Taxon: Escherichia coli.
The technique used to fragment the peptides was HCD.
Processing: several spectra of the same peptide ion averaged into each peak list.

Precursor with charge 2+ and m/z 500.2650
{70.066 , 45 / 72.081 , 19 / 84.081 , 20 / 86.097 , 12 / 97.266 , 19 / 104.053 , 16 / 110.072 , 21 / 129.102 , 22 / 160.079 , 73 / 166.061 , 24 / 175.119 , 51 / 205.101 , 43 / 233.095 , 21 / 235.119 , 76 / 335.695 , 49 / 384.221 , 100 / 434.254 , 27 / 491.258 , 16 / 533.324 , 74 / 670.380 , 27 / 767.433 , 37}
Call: MTPHVMKR
Assignment confidence: 0.99
Modified residues: none
Elemental formula: C42H74N14O10S2
Calculated monoisotopic mass: 998.5154 Da
From protein: Anaerobic ribonucleoside-triphosphate reductase (nrdD, P28903)
Stretches of unproven order: M1-T2, M6-K7
Peaks accounted for:
{70.066 , 45 Imm-P / 72.081 , 19 Imm-V / 84.081 , 20 Imm-K-NH3 / 86.097 , 12 none / 97.266 , 19 none / 104.053 , 16 Imm-M / 110.072 , 21 Imm-H / 129.102 , 22 none / 160.079 , 73 none / 166.061 , 24 none / 175.119 , 51 y1 / 205.101 , 43 a2 / 233.095 , 21 b2 / 235.119 , 76 internal PH / 335.695 , 49 y5²⁺ / 384.221 , 100 y6²⁺ / 434.254 , 27 y3 / 491.258 , 16 prec-H2O²⁺ / 533.324 , 74 y4 / 670.380 , 27 y5 / 767.433 , 37 y6}